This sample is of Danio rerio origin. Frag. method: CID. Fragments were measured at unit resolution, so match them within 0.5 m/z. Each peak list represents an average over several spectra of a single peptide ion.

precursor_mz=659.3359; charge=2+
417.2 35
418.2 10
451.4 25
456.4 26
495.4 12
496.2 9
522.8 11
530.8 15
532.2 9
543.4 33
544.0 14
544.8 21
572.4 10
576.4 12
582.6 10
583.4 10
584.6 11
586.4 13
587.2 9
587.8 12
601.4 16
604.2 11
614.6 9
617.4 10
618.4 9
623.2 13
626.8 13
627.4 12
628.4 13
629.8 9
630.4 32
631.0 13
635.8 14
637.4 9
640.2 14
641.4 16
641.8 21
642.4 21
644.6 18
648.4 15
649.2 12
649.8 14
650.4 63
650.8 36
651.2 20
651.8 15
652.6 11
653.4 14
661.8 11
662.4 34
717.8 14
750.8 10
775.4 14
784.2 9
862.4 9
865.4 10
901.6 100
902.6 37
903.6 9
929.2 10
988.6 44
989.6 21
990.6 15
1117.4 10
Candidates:
1. SLESPSSSSPLAR - 99%
Modifications: none
Peak labels: y9 at 901.6; precursor-H2O^2 at 650.4; y10 at 988.6; y9 M+1 at 902.6; b4 at 417.2; y5 at 543.4; y6 at 630.4; y4 at 456.4; y9^2 at 451.4; y10 M+1 at 989.6; b6 at 601.4; b8 at 775.4; b4 M+1 at 418.2; b9 at 862.4